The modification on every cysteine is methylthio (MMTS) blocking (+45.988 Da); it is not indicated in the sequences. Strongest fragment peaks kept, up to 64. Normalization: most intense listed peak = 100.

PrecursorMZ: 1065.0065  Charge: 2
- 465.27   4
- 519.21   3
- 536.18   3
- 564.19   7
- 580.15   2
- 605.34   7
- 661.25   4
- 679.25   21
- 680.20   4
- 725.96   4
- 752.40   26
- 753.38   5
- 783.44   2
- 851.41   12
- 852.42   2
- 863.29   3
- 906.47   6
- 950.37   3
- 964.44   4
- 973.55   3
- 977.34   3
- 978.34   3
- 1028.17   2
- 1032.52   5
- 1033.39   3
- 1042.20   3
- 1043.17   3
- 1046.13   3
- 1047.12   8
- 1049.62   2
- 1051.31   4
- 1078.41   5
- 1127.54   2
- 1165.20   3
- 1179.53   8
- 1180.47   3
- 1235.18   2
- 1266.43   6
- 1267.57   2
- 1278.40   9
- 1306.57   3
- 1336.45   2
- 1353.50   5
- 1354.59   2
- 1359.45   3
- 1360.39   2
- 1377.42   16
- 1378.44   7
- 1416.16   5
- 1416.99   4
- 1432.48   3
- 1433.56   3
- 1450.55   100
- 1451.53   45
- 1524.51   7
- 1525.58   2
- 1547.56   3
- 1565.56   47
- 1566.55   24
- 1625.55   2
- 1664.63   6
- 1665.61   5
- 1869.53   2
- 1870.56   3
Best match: MGEFVDPSSTNLVFTEDLK
Match confidence: confident, 99%
Formula: C94H145N21O33S; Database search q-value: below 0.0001; Neutral mass: 2127.998 Da; Residues whose order the peaks leave open: M1-E3, E16-D17, L18-K19
Labelled peaks: 536.18 a5, 564.19 b5, 605.34 y5, 661.25 b6-H2O, 679.25 b6, 680.20 b6 iso1, 725.96 y13^2, 752.40 y6, 753.38 y6 iso1, 783.44 y14^2, 851.41 y7, 852.42 y7 iso1, 863.29 b8, 906.47 y16^2, 950.37 b9, 964.44 y8, 1051.31 b10, 1078.41 y9, 1165.20 b11, 1179.53 y10, 1180.47 y10 iso1, 1266.43 y11, 1267.57 y11 iso1, 1278.40 b12, 1336.45 y12-NH3, 1353.50 y12, 1354.59 y12 iso1, 1359.45 b13-H2O, 1377.42 b13, 1378.44 b13 iso1, 1432.48 y13-H2O, 1433.56 y13-NH3, 1450.55 y13, 1451.53 y13 iso1, 1524.51 b14, 1525.58 b14 iso1, 1547.56 y14-H2O, 1565.56 y14, 1566.55 y14 iso1, 1625.55 b15, 1664.63 y15, 1665.61 y15 iso1, 1869.53 b17, 1870.56 b17 iso1

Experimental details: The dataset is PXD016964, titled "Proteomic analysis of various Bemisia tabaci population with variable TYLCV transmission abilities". The sample was sourced from Bemisia tabaci. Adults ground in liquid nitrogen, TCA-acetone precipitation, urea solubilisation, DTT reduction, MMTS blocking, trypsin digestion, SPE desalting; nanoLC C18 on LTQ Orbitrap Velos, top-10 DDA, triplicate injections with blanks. Sample details: material: whole adult insects; medium: cotton seedlings. The proteins had been digested by trypsin. Instrument for these spectra: LTQ Orbitrap Velos. Fragment masses are of low resolution, good to about 0.5 m/z.